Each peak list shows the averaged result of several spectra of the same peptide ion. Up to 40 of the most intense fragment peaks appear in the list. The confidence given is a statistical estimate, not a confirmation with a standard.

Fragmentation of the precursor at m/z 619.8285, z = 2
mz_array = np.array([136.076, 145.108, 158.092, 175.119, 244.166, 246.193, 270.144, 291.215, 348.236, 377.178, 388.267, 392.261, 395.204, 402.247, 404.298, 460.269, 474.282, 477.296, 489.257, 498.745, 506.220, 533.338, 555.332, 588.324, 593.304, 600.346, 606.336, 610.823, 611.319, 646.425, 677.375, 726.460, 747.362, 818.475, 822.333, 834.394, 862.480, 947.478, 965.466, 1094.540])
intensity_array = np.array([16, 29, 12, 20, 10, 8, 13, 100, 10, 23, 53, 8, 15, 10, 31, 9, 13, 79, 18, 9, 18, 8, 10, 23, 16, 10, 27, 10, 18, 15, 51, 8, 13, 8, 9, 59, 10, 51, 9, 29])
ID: [iTRAQ4plex]-FLSQIESDR, high
Theoretical neutral mass: 1237.6425 Da
Share of listed intensity explained: 31%
Bond coverage: 6 of 8
Peak labels:
- whole tag, 145.108
- y1-17, 158.092
- y1, 175.119
- y3, 377.178
- b3-18, 474.282
- y4, 506.220
- p-18^2, 610.823
- p-17^2, 611.319
- y6, 747.362
- y7, 834.394
- b6, 862.480
- y8, 947.478

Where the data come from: Origin (species): Plasmodium falciparum. Fragmentation: HCD.